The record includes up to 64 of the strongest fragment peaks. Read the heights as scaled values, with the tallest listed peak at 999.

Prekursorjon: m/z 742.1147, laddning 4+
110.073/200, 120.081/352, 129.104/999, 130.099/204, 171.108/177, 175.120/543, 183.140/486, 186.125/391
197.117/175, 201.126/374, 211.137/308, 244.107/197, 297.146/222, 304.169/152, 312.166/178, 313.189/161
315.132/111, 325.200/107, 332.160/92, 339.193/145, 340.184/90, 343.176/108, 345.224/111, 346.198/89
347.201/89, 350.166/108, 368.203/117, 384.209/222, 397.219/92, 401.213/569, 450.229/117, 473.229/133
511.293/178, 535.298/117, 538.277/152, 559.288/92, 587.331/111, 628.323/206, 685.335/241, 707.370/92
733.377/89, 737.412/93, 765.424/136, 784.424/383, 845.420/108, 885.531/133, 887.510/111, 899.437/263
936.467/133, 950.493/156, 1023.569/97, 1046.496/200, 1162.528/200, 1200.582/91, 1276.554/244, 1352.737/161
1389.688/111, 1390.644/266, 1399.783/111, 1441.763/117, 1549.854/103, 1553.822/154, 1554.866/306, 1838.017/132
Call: EVTGKPIMFASTGEKLDDFDVFHPER
Certainty: 90%
Runners-up: none
Mods: none | Chemical formula: C133H201N33O42S | Matched intensity: 30% | Bonds covered: 8 of 25 | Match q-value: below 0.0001 | Organism: Corynebacterium glutamicum | Precursor neutral mass: 2964.430 Da | Order not fixed by the main ion series: E1-L16, P24-E25
Fragment assignments: 110.073 -> H immonium, 120.081 -> F immonium, 175.120 -> y1, 201.126 -> a2, 343.176 -> y5(2+), 401.213 -> y3, 450.229 -> y7(2+), 538.277 -> y4, 685.335 -> y5, 784.424 -> y6, 899.437 -> y7, 1046.496 -> y8, 1276.554 -> y10

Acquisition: The sample material stems from Corynebacterium glutamicum ATCC 13032. Conditions of this sample: strain: ATCC 13032; genotype: wild type; material: cells; medium: glucose minimal medium; time: late exponential phase; treatment: regular iron; dose: 36 µM iron. Digestion: trypsin. The data come from TripleTOF 6600.